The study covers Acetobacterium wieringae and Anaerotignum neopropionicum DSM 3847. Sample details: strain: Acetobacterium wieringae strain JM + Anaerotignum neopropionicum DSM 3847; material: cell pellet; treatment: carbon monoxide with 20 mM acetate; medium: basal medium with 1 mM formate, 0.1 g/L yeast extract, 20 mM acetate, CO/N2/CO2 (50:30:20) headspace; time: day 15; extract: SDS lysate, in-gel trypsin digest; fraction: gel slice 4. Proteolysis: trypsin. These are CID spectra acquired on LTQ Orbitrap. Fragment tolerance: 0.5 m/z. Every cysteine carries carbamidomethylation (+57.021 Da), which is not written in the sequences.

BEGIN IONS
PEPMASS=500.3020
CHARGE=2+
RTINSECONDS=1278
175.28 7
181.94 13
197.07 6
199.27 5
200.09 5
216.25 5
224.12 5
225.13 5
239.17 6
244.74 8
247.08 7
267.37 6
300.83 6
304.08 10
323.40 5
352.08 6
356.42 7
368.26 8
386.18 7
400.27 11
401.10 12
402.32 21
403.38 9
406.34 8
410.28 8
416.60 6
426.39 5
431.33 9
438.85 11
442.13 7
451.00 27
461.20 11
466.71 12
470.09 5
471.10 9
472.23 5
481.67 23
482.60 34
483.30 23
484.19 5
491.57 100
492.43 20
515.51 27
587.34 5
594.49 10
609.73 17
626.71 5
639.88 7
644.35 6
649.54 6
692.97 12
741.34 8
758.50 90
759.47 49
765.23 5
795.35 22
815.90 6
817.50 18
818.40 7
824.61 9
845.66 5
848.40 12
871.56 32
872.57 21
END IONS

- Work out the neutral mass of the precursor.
  From (m/z − 1.00728) × 2 we get 998.589 Da.

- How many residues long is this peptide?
  The peptide is 8 residues long.

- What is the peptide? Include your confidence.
  KLNEINLR [firm]

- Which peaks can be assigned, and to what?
  y1 (175.28) | b2-H2O (224.12) | b3 (356.42) | y3 (402.32) | parent-H2O²⁺ (491.57) | y4 (515.51) | y5 (644.35) | y6 (758.50) | y6 M+1 (759.47) | y7 (871.56) | y7 M+1 (872.57)